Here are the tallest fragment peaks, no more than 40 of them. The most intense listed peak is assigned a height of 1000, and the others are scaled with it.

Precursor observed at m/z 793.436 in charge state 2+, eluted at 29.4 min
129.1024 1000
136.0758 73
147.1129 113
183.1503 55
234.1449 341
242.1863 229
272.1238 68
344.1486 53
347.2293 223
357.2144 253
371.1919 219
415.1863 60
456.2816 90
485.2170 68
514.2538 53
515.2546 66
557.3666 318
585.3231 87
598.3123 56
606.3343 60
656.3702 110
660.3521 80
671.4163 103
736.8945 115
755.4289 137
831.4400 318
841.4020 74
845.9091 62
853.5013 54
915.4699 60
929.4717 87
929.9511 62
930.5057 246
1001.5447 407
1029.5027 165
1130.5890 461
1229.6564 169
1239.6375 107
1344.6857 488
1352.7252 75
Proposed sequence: LKDVEAVC[+57.0215]NPIISK
Estimated probability: 99%
Lower-ranked matches: none close
Mods: carbamidomethylation on C8
Calculated monoisotopic mass: 1584.8545 Da
Backbone bonds with an ion: 12 of 13
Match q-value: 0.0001
Organism: Toxoplasma gondii
Order not fixed by the main ion series: P10-I11
Labelled peaks: y1+ 147.1129 | y2+ 234.1449 | y3+ 347.2293 | y5+ 557.3666 | y7+ 831.4400 | y8+ 930.5057 | y9+ 1001.5447 | y10+ 1130.5890 | y11+ 1229.6564 | y12+ 1344.6857 | y13++ 736.8945 | b2+ 242.1863 | b3+ 357.2144 | b4+ 456.2816 | b5+ 585.3231 | b7+ 755.4289 | b8+ 915.4699 | b9+ 1029.5027 | b9++ 515.2546 | b11+ 1239.6375 | b12+ 1352.7252 | y1-H2O+ 129.1024 | int. C[+57.0215]NPI 485.2170

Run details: Organism(s): Toxoplasma gondii GT1. Recorded for this sample: material: tachyzoites. Protease for the digest: trypsin. Acquisition was done on Q Exactive.